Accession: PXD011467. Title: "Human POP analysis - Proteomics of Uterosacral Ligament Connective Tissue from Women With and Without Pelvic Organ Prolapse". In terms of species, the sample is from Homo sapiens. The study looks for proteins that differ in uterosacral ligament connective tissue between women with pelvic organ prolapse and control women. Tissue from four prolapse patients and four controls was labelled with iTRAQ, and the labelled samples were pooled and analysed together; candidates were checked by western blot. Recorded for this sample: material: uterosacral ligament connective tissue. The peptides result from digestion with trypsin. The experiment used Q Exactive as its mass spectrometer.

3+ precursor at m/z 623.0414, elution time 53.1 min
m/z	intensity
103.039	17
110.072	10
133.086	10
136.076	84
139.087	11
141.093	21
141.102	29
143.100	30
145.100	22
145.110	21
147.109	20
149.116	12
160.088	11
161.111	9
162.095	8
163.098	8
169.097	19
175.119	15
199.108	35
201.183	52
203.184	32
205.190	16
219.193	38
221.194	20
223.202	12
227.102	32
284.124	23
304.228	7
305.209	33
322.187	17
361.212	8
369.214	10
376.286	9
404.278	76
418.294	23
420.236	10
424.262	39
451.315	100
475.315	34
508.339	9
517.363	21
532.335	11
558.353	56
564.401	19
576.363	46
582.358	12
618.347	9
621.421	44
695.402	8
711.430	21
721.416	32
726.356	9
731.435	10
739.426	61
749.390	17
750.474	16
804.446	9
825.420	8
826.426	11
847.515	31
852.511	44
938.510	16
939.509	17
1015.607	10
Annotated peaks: 451.315 (y1); 564.401 (y2); 621.421 (y3); 847.515 (y5); 424.262 (y5++); 1015.607 (y7); 404.278 (b1); 475.315 (b2); 576.363 (b3); 739.426 (b4); 852.511 (b5); 558.353 (b3-H2O); 721.416 (b4-H2O); 376.286 (a1); 711.430 (a4); 141.102 (PA-CO internal); 169.097 (PA internal); 199.108 (PE-CO internal); 227.102 (PE internal); 284.124 (PEG internal); 136.076 (Y immonium); 305.209 (whole tag)
Best match: (+304.21)-VATYLPAPEGLK(+304.21) 0.99
Modifications: an iTRAQ 8-plex tag on the N-terminus and an iTRAQ 8-plex tag on K12
Calculated mass: 1866.1076 Da
Precursor mass error: -2.8 ppm
Matched intensity: 57%
From protein: Tenascin (TNC, P24821)
Location: 708-719
Organism: Homo sapiens